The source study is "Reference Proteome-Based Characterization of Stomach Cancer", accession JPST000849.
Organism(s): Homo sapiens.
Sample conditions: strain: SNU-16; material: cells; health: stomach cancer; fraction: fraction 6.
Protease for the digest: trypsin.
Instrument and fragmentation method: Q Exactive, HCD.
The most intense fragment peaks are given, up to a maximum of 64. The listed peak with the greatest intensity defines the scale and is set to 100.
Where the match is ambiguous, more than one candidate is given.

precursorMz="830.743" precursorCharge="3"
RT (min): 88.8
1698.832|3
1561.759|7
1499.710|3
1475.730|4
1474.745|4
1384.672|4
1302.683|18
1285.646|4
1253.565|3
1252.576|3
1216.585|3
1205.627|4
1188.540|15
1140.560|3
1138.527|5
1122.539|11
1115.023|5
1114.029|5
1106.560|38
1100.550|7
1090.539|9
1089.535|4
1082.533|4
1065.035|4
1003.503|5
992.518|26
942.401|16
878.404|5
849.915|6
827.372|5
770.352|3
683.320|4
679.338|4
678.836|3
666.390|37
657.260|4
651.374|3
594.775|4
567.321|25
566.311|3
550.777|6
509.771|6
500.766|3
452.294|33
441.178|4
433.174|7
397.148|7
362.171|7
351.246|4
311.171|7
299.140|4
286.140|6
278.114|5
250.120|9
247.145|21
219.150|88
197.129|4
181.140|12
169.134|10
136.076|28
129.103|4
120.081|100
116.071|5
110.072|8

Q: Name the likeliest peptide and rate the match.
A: FVDGLM(ox)IHSGDPVNYYVDTAVR(+6)
Est. probability: 99%
Runners-up: -

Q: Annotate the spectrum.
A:
110.072,imm. H
120.081,imm. F
136.076,imm. Y
169.134,int(PV-CO)
181.140,y1
197.129,int(PV)
219.150,a2
247.145,b2
250.120,int(NY-CO)
278.114,int(NY)
286.140,int(DGL)
311.171,int(PVN)
351.246,y3
362.171,b3
397.148,int(HSGD)
433.174,int(DGLM(ox))
441.178,int(NYY)
452.294,y4
567.321,y5
594.775,b11^2
666.390,y6
849.915,y15^2
992.518,y8
1065.035,y19^2
1089.535,y9-NH3
1090.539,y20-CH4SO^2
1106.560,y9
1114.029,y20-NH3^2
1122.539,y20^2
1188.540,b11
1205.627,y10
1285.646,y11-NH3
1302.683,y11
1384.672,b13
1474.745,y13
1561.759,y14
1698.832,y15

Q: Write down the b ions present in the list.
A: b2, b3, b11 and b13.

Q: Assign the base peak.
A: The signal at m/z 120.081 corresponds to imm. F, namely the immonium ion of phenylalanine.

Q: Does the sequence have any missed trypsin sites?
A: It has none.